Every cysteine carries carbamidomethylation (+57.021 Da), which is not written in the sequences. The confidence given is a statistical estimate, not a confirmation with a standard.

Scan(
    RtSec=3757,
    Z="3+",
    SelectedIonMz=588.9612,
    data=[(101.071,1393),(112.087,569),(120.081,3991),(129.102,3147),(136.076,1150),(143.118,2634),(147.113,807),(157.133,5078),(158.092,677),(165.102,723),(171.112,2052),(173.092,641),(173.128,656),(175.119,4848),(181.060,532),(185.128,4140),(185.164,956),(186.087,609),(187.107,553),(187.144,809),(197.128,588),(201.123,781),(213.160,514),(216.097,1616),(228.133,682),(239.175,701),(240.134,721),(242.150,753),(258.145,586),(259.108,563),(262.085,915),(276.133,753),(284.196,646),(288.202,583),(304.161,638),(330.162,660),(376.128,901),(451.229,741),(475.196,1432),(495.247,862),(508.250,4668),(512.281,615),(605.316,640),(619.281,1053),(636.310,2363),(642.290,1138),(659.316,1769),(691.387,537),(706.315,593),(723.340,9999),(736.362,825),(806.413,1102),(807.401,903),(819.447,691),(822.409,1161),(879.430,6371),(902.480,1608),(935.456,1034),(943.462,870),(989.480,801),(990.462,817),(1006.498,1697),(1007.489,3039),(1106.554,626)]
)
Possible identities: {"ALVNNM[Oxidation]VQGVSQGFER": "almost certain, 99%"}
Share of listed intensity explained: 69% | Backbone bonds with an ion: 13 of 15 | Observed mass: 1763.862 Da | Residues whose order the peaks leave open: A1-L2
Assignments:
723.340 → y6+
879.430 → y8+
157.133 → a2+
175.119 → y1+
508.250 → y4+
185.128 → b2+
120.081 → immonium F
1007.489 → y9+
636.310 → y5+
659.316 → b6+
216.097 → internal SQ
475.196 → internal VNNM[Oxidation]
101.071 → immonium Q
822.409 → y7+
642.290 → b6-NH3+
619.281 → y5-NH3+
185.164 → internal LV-CO
262.085 → internal NM[Oxidation]
376.128 → internal NNM[Oxidation]
943.462 → b9+
990.462 → y9-NH3+
989.480 → y9-H2O+
451.229 → y3+
228.133 → internal VQ
158.092 → y1-NH3+
284.196 → b3+
304.161 → y2+
1106.554 → y10+
512.281 → b5+
186.087 → internal QG
706.315 → y6-NH3+
112.087 → immonium R-NH3
187.107 → internal VS
213.160 → internal LV

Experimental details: The digest was prepared with trypsin. Mass spectrometer: Q Exactive HF.